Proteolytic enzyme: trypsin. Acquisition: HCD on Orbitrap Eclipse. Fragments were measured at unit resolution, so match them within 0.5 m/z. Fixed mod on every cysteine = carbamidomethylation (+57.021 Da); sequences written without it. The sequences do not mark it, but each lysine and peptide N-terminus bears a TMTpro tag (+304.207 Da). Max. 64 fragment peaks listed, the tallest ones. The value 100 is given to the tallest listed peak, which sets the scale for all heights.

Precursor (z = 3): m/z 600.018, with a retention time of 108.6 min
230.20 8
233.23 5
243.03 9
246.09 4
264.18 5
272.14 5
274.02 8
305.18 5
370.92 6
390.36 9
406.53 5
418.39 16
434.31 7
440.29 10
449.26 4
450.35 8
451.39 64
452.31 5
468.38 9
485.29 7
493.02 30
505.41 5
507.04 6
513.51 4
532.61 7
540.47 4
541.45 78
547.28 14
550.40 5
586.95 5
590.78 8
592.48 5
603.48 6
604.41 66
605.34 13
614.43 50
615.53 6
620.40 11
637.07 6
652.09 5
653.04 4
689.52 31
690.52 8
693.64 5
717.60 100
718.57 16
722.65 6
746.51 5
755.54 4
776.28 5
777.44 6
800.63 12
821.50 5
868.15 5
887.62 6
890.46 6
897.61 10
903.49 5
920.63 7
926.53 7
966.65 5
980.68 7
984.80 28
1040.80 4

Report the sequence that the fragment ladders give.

The neutral mass calculated from the precursor m/z 600.018 and charge 3+ is 1797.032 Da.

Reading the y ions from the C-terminus, with water plus a proton (19.018) as the start:
y1 451.39: +432.37 = K(+304.21)
y2 614.43: +163.04 = Y
y3 800.63: +186.20 = W
y4 887.62: +86.99 = S
y5 984.80: +97.18 = P
From the end of the y ladder to the whole peptide (MH+): 813.24 = a gap that this step does not resolve

b ladder, starting at 1.007 for a proton, read from the N-terminus:
b1 418.39: +417.38 = L/I with the terminal +304.21
b2 547.28: +128.89 = E
b3 604.41: +57.13 = G
b4 717.60: +113.19 = L/I

Between the cleavages of b 717.60 and y 984.80, by the precursor mass: 96.65 = P

Match: LEGLPPSWYK, calculated mass 1797.032 Da. Telling L from I takes more than these masses.

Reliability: 99%
What each peak is:
| m/z | ion |
|---|---|
| 390.36 | a1 |
| 418.39 | b1 |
| 451.39 | y1 |
| 452.31 | y1 13C |
| 493.02 | y5^2+ |
| 541.45 | y6^2+ |
| 547.28 | b2 |
| 604.41 | b3 |
| 605.34 | b3 13C |
| 614.43 | y2 |
| 615.53 | y2 13C |
| 689.52 | a4 |
| 717.60 | b4 |
| 718.57 | b4 13C |
| 800.63 | y3 |
| 887.62 | y4 |
| 984.80 | y5 |